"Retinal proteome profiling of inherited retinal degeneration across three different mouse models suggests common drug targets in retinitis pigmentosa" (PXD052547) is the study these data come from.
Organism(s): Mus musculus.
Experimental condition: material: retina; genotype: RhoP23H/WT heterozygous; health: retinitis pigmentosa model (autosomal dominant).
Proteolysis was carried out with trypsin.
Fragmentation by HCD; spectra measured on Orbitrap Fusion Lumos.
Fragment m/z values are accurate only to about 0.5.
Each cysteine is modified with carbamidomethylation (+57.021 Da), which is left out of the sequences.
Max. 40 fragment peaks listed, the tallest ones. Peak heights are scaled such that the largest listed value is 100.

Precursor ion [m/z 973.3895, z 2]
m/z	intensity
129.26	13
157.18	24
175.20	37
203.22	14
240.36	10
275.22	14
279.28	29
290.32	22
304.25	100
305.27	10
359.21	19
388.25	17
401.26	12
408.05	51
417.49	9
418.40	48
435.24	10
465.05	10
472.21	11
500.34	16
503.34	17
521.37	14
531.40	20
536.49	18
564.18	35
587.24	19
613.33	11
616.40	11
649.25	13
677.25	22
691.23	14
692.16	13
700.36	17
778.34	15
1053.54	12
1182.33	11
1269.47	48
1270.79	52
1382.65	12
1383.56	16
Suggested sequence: GVM(ox)MELSEDCSCIQDR, probable, 90%; or GVMM(ox)ELSEDCSCIQDR, outside chance, 5%
Modifications: oxidation on M3
Elemental formula: C74H124N22O31S4
Calculated monoisotopic mass: 1944.7686 Da
Backbone bonds with an ion: 13 of 15
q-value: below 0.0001
From protein: Gamma-crystallin C (Crygc, Q61597)
Taxon: Mus musculus
Observed mass: 1944.764 Da
Order not shown by the fragments: G1-V2, D9-C10
Assigned peaks (first sequence): 129.26 [a_2] | 157.18 [b_2] | 175.20 [y_1] | 290.32 [y_2] | 304.25 [b_3] | 401.26 [y_3-NH3] | 418.40 [y_3] | 435.24 [b_4] | 531.40 [y_4] | 536.49 [a_5] | 564.18 [b_5] | 649.25 [a_6] | 677.25 [b_6] | 691.23 [y_5] | 778.34 [y_6] | 1053.54 [y_8] | 1182.33 [y_9] | 1269.47 [y_10] | 1382.65 [y_11]